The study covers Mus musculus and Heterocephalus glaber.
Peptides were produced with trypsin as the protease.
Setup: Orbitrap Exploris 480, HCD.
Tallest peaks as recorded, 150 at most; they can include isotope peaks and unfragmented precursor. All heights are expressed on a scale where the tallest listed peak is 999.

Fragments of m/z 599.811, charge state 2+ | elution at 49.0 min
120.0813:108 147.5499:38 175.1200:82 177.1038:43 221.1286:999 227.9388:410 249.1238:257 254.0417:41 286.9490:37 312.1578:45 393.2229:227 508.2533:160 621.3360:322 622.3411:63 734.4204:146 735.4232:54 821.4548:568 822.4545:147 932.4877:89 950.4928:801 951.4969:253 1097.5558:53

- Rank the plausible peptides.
  TFESLLDFAR (0.99)

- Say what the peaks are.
  120.0813 Imm-F
175.1200 y1+
221.1286 a2+
249.1238 b2+
393.2229 y3+
508.2533 y4+
621.3360 y5+
622.3411 y5+ M+1
734.4204 y6+
735.4232 y6+ M+1
821.4548 y7+
822.4545 y7+ M+1
932.4877 y8-H2O+
950.4928 y8+
951.4969 y8+ M+1
1097.5558 y9+

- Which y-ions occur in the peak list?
  y1, y3, y4, y5, y6, y7, y8 and y9.